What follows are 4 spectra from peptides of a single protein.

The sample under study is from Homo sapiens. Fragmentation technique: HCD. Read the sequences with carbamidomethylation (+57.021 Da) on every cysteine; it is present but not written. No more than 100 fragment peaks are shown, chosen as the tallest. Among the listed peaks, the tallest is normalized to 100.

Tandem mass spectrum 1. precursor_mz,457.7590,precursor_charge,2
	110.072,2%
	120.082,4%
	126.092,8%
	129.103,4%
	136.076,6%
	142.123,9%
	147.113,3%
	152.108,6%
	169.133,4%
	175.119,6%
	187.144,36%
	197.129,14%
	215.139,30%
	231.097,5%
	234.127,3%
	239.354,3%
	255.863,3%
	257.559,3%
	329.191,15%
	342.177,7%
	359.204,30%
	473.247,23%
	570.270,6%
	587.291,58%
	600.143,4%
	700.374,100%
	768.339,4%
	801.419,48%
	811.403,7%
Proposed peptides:
1) LTLNNPSR (secure)
Annotation: 175.119 = y1, 187.144 = a2, 197.129 = b2-H2O, 215.139 = b2, 342.177 = y3-NH3, 359.204 = y3, 473.247 = y4, 587.291 = y5, 700.374 = y6, 801.419 = y7

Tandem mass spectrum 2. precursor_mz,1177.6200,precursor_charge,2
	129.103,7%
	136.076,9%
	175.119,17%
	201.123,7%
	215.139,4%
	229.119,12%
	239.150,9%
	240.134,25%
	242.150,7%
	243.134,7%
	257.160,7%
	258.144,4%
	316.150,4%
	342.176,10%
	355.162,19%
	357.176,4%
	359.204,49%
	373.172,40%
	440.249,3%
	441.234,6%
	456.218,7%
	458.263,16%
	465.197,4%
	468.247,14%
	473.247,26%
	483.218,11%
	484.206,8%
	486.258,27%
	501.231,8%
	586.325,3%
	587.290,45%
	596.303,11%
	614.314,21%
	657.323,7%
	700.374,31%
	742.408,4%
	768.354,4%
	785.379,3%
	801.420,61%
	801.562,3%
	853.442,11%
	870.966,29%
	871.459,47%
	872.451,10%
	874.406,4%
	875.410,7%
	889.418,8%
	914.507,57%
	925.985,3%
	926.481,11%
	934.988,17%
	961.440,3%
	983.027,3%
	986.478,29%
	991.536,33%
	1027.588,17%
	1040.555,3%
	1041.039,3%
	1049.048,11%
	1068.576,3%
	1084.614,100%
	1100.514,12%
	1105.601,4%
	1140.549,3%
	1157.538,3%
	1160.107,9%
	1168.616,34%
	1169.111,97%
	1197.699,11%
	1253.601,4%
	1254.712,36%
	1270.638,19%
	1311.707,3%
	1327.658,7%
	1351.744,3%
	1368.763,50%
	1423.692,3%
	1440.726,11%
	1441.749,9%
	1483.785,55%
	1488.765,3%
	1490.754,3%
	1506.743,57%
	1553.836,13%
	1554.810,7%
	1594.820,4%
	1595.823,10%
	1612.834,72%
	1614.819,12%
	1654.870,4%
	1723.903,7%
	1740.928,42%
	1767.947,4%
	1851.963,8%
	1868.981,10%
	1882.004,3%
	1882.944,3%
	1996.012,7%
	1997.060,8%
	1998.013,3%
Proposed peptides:
1) GSIDLQKEDNGIGILTLNNPSR (secure)
Annotation: 175.119 = y1, 201.123 = internal SI, 215.139 = internal LT, 229.119 = internal ID, 240.134 = b3-H2O, 242.150 = internal LQ, 257.160 = internal QK, 258.144 = b3, 316.150 = internal SID, 342.176 = y3-NH3, 355.162 = b4-H2O, 357.176 = internal DLQ, 359.204 = y3, 373.172 = b4, 456.218 = y4-NH3, 458.263 = a5, 468.247 = b5-H2O, 473.247 = y4, 486.258 = b5, 501.231 = internal QKED, 587.290 = y5, 596.303 = b6-H2O, 614.314 = b6, 700.374 = y6, 742.408 = b7, 801.420 = y7, 853.442 = b8-H2O, 870.966 = y16 2+, 871.459 = b8, 914.507 = y8, 925.985 = y17-H2O 2+, 926.481 = y17-NH3 2+, 934.988 = y17 2+, 983.027 = y18-NH3 2+, 986.478 = b9, 991.536 = y18 2+, 1027.588 = y9, 1049.048 = y19 2+, 1084.614 = y10, 1100.514 = b10, 1105.601 = y20 2+, 1157.538 = b11, 1168.616 = precursor-H2O 2+, 1169.111 = precursor-NH3 2+, 1197.699 = y11, 1253.601 = b12-NH3, 1254.712 = y12, 1270.638 = b12, 1327.658 = b13, 1351.744 = y13-NH3, 1368.763 = y13, 1423.692 = b14-NH3, 1440.726 = b14, 1483.785 = y14, 1553.836 = b15, 1594.820 = y15-H2O, 1595.823 = y15-NH3, 1612.834 = y15, 1654.870 = b16, 1723.903 = y16-NH3, 1740.928 = y16, 1767.947 = b17, 1851.963 = y17-NH3, 1868.981 = y17, 1882.004 = b18, 1996.012 = b19

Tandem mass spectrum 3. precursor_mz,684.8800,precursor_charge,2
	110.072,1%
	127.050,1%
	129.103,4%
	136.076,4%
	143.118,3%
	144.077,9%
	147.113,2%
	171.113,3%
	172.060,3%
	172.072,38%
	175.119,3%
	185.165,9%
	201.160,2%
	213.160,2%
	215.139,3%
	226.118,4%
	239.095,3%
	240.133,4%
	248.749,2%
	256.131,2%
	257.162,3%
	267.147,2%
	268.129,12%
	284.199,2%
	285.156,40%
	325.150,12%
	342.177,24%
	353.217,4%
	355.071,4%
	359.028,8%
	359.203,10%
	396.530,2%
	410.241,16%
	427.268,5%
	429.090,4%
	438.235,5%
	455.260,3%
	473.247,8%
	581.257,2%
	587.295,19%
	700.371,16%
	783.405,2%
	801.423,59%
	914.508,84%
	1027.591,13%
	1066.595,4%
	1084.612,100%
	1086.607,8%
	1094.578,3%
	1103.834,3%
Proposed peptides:
1) NGIGILTLNNPSR (probable)
Annotation: 143.118 = internal GI-CO, 144.077 = a2, 171.113 = internal GI, 172.072 = b2, 175.119 = y1, 215.139 = internal LT, 257.162 = a3, 267.147 = b3-H2O, 268.129 = b3-NH3, 284.199 = internal IGI, 285.156 = b3, 325.150 = b4-NH3, 342.177 = b4, 359.203 = y3, 427.268 = a5, 438.235 = b5-NH3, 455.260 = b5, 473.247 = y4, 587.295 = y5, 700.371 = y6, 783.405 = y7-H2O, 801.423 = y7, 914.508 = y8, 1027.591 = y9, 1066.595 = y10-H2O, 1084.612 = y10

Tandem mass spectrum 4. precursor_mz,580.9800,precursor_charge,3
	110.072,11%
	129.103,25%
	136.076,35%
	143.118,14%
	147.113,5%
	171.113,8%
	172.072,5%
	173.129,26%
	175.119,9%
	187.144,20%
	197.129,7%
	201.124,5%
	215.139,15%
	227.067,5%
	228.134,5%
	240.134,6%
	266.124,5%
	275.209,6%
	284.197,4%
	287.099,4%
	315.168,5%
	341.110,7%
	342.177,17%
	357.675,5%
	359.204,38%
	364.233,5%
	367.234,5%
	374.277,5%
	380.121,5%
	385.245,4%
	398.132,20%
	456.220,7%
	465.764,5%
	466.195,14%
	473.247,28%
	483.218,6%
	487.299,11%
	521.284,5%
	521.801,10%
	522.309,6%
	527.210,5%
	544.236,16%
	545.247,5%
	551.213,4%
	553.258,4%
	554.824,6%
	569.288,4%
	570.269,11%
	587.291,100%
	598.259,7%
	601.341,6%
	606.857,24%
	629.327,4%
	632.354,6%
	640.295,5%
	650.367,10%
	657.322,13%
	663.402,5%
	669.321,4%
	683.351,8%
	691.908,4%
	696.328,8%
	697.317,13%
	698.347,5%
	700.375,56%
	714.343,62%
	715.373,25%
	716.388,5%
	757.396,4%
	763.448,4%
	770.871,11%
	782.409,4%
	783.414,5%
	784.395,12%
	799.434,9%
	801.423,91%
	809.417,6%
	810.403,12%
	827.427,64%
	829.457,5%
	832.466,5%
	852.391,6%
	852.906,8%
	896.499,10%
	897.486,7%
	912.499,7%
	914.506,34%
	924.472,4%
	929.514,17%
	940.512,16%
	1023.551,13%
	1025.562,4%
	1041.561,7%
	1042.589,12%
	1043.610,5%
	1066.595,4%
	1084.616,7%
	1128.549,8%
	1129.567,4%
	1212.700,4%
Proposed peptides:
1) KEDNGIGILTLNNPSR (secure)
Annotation: 143.118 = internal GI-CO, 171.113 = internal GI, 172.072 = internal NG, 175.119 = y1, 187.144 = internal LT-CO, 197.129 = internal LT-H2O, 215.139 = internal LT, 228.134 = internal LN, 240.134 = b2-H2O, 284.197 = internal IGI, 287.099 = internal DNG, 342.177 = y3-NH3, 357.675 = b7 2+, 359.204 = y3, 385.245 = internal GILT, 456.220 = y4-NH3, 473.247 = y4, 521.284 = b10 2+, 527.210 = b5-NH3, 544.236 = b5, 570.269 = y5-NH3, 587.291 = y5, 629.327 = a6, 640.295 = b6-NH3, 657.322 = b6, 683.351 = y6-NH3, 696.328 = b7-H2O, 697.317 = b7-NH3, 700.375 = y6, 714.343 = b7, 783.414 = y7-H2O, 784.395 = y7-NH3, 799.434 = a8, 801.423 = y7, 809.417 = b8-H2O, 810.403 = b8-NH3, 827.427 = b8, 896.499 = y8-H2O, 897.486 = y8-NH3, 914.506 = y8, 940.512 = b9, 1023.551 = b10-H2O, 1041.561 = b10, 1066.595 = y10-H2O, 1084.616 = y10

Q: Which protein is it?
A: Ethylmalonyl-CoA decarboxylase (ECHDC1, Q9NTX5).

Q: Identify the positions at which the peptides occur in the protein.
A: GSIDLQKEDNGIGILTLNNPSR (53-74), KEDNGIGILTLNNPSR (59-74), NGIGILTLNNPSR (62-74), LTLNNPSR (67-74).

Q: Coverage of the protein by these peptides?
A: The sequence coverage is 22 of 307 residues, equal to 7%.